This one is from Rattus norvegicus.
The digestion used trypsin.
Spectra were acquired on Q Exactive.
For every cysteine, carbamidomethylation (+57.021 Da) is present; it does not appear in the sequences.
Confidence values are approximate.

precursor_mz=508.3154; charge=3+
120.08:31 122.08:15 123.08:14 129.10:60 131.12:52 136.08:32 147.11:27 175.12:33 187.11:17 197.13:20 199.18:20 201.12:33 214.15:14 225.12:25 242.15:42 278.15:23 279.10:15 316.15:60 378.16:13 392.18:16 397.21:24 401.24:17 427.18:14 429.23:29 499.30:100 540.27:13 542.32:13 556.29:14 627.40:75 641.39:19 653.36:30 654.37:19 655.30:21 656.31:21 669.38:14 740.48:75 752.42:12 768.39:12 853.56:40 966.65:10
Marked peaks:
| m/z | ion |
|---|---|
| 175.12 | y1 |
| 499.30 | y4 |
| 627.40 | y5 |
| 740.48 | y6 |
| 853.56 | y7 |
| 966.65 | y8 |
| 641.39 | y11++ |
| 242.15 | b2 |
| 225.12 | b2-NH3 |
| 540.27 | b5-NH3 |
| 653.36 | b6-NH3 |
| 214.15 | a2 |
| 197.13 | int. PV |
| 201.12 | int. LS |
| 316.15 | int. LSD |
| 429.23 | int. LSDL |
Candidate: LQLSDLLIKPVQR (confidence 99%)
Modified residues: none; Formula: C69H123N19O19; Monoisotopic mass: 1521.9243 Da; Precursor error: +0.1 ppm; Explained intensity: 54%; Bond coverage: 7 of 12; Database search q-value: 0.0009; Protein match: Rho guanine nucleotide exchange factor 25 (Arhgef25, Q6P720); Location: 321-333; Order not shown by the fragments: L1-Q2, L3-D5, P10-Q12